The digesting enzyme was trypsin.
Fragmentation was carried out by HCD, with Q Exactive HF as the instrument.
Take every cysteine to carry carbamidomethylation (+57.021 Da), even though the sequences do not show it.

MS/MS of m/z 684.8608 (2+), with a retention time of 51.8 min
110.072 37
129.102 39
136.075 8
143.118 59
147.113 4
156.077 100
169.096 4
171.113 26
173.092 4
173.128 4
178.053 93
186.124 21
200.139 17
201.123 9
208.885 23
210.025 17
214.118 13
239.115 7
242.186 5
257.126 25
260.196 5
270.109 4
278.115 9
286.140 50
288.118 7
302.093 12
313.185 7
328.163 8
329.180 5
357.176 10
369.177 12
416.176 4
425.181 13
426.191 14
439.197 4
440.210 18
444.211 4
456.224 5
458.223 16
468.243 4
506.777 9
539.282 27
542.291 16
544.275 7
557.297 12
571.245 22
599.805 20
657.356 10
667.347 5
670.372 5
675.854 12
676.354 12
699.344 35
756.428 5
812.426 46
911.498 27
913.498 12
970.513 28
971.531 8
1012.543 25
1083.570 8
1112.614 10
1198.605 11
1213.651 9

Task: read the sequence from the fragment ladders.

Precursor record: m/z 684.8608 | charge 2+ | neutral mass 1367.707 Da.

y ladder as read from the C-terminus, with water plus a proton (19.018) as the base:
y1 156.077: +137.059 = H
y2 257.126: +101.049 = T
y3 328.163: +71.037 = A
y4 456.224: +128.061 = Q
y5 571.245: +115.021 = D
y6 699.344: +128.099 = K
y7 812.426: +113.082 = L/I
y8 911.498: +99.072 = V
y9 1012.543: +101.045 = T
y10 1083.570: +71.027 = A
y11 1198.605: +115.035 = D
Last y ion to whole peptide (MH+): 170.11 = possibly A + V, or G + L/I

Reading the b ions from the N-terminus, with a proton (1.007) as the start:
b2 171.113: +170.106 = possibly A + V, or G + L/I
b3 286.140: +115.027 = D
b4 357.176: +71.036 = A
b5 458.223: +101.047 = T
b6 557.297: +99.074 = V
b7 670.372: +113.075 = L/I
b9 913.498: +243.126 = possibly D + K, or R + S
b 1213.651: +300.153 = a gap that this step does not resolve
(MH+ - H2O) less the final b ion: 137.05 = H

These singly charged ions give only part of the sequence: (170.106 Da)DATVLKDQATH. Any L could be I.

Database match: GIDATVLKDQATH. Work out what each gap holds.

GI weighs 170.106, for the gap of 170.106.
The peptide's calculated mass is 1367.704 Da.

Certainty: 0.99
What each peak is:
immonium H: 110.072
a2: 143.118
y1: 156.077
b2: 171.113
internal AT: 173.092
internal TV-CO: 173.128
internal TV: 201.123
y2-H2O: 239.115
internal LK: 242.186
y2: 257.126
internal DAT-H2O: 270.109
b3: 286.140
internal DAT: 288.118
y3: 328.163
a4: 329.180
b4: 357.176
internal DQAT: 416.176
y4-NH3: 439.197
b5-H2O: 440.210
y4: 456.224
b5: 458.223
y9^2: 506.777
b6-H2O: 539.282
y10^2: 542.291
b6: 557.297
y5: 571.245
y11^2: 599.805
b7: 670.372
precursor-H2O^2: 675.854
precursor-NH3^2: 676.354
y6: 699.344
y7: 812.426
y8: 911.498
b9: 913.498
y9: 1012.543
y10: 1083.570
b11: 1112.614
y11: 1198.605
b12: 1213.651